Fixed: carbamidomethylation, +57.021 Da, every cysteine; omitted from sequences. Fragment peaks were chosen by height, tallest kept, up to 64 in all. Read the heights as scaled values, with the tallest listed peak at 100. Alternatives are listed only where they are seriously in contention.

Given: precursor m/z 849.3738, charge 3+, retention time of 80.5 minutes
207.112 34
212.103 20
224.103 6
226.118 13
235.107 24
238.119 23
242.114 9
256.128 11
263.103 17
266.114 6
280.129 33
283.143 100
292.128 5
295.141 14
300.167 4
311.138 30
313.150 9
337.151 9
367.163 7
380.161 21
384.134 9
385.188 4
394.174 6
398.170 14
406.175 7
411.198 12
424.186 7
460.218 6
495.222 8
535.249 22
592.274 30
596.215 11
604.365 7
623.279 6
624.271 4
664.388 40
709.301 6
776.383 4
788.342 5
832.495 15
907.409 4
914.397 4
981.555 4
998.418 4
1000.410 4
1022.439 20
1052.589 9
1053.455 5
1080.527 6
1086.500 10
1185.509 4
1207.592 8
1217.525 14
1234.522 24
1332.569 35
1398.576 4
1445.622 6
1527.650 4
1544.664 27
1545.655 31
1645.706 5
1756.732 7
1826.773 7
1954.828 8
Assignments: SF-CO internal (207.112) | PN internal (212.103) | GPA internal (226.118) | SF internal (235.107) | PAS-H2O internal (238.119) | PAS internal (256.128) | y2-NH3 (263.103) | y2 (280.129) | a2 (283.143) | YQ internal (292.128) | b2 (311.138) | GPAS internal (313.150) | y3 (367.163) | b3-H2O (380.161) | HMD internal (384.134) | b3 (398.170) | PNAQ internal (411.198) | PDPNA internal (495.222) | y5 (535.249) | y6 (592.274) | PDPNAQ internal (623.279) | b8 (1086.500) | b9 (1217.525) | b10 (1332.569) | b12 (1544.664) | b12+i (1545.655) | b15 (1826.773) | b16 (1954.828)
Interpretation: FYSFYQLHMDPDPNAQGPASFN
Certainty: 0.99
Modifications: none
Molecular formula: C117H156N28O35S
Bond coverage: 11 of 21
Source protein: Pre-mRNA-processing factor 39 (SMACR_04574, A0A8S9A5R6)
Protein positions: 568-589
Precursor neutral mass: 2545.100 Da

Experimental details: Sample: Sordaria macrospora. Recorded for this sample: strain: R19027 (wild type); genotype: wild type; genome: PRJNA391581; material: mycelium; time: 7 days; medium: BMM liquid medium; method: trypsin digestion, pH 8. The peptides come from proteins digested with trypsin.